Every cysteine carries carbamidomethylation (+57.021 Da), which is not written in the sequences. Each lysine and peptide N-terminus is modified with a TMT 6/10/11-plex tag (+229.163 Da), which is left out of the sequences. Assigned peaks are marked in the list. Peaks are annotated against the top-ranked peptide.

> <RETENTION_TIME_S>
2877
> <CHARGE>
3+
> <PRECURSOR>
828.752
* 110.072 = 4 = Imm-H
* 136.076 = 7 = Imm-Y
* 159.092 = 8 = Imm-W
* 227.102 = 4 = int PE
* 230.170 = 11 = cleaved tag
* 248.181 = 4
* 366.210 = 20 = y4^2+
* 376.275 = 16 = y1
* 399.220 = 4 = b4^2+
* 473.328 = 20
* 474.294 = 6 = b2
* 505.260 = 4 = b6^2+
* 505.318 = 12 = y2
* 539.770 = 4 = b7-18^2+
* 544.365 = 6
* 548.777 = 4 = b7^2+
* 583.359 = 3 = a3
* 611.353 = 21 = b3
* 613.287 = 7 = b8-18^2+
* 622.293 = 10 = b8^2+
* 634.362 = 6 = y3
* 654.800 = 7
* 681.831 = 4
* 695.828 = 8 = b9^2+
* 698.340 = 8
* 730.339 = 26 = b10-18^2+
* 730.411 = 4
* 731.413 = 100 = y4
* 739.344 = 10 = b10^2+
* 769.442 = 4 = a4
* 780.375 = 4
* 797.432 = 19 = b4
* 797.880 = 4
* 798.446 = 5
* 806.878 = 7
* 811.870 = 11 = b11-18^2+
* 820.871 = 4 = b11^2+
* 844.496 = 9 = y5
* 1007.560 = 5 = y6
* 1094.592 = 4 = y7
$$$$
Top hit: MLHWPDSM[Oxidation]FSYIPEEK
Confidence in the match: 0.99
Molecular formula: C109[13C]8H172N22[15N]2O31S2
Calculated monoisotopic mass: 2483.2271 Da
Share of listed intensity explained: 83%
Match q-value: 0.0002
Neutral mass: 2483.234 Da
Order not shown by the fragments: M1-L2, P5-D6

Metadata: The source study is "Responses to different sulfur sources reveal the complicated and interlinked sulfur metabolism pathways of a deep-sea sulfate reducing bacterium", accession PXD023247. Derived from Oceanidesulfovibrio marinus. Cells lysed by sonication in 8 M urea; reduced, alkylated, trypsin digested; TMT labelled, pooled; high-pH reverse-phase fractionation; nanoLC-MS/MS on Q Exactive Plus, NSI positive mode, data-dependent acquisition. The sample: run type: fraction series; strain: CS1; material: cells. The proteins were cleaved with trypsin. Instrument: Q Exactive Plus (fragmentation by HCD).